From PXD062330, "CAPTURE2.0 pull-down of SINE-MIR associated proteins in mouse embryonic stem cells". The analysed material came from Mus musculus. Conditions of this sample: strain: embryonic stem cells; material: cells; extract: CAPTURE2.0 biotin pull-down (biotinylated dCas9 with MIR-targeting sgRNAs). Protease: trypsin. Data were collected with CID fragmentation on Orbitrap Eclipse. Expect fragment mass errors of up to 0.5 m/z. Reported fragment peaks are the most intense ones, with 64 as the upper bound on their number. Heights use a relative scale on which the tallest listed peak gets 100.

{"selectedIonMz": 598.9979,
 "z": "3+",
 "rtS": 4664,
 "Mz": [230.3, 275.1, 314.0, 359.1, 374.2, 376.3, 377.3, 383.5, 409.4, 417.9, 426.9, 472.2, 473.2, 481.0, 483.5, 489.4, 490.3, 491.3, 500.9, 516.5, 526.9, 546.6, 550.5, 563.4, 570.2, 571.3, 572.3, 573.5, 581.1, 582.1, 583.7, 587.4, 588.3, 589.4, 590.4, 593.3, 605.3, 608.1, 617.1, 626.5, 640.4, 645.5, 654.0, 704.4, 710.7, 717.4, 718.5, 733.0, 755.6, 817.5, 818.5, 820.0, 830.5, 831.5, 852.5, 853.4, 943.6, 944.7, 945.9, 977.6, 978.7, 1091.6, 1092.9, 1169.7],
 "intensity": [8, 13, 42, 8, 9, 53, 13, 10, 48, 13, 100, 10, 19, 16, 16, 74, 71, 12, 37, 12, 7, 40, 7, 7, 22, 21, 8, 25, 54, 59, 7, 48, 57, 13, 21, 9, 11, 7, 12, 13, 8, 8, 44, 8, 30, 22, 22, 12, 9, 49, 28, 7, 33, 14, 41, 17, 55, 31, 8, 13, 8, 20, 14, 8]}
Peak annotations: 376.3 y1 +K[TMT6plex] | 605.3 y3 +DN | 704.4 y4 +V | 817.5 b5 | 409.4 b5^2 | 977.6 b6 +C[Carbamidomethyl] | 489.4 b6^2 | 1091.6 b7 +N | 546.6 b7^2 | 710.7 b10^2 +VDN | 588.3 y3-17 | 593.3 precursor-18^3 | 377.3 y1 iso1 | 589.4 y3-17 iso1 | 978.7 b6 iso1
Best hit: [TMT6plex]-LLDFVC[Carbamidomethyl]NVDNK[TMT6plex] [almost certain, 99%]
Modifications: a TMT 6/10/11-plex tag on the N-terminus, carbamidomethylation on C6 and a TMT 6/10/11-plex tag on K11; Molecular formula: C74[13C]8H133N17[15N]2O23S; Calculated monoisotopic mass: 1793.9752 Da; Bond coverage: 5 of 10; Protein: Inner centromere protein (Incenp, Q9WU62); Species: Mus musculus; Neutral mass: 1793.972 Da; Order not shown by the fragments: L1-V5, D9-N10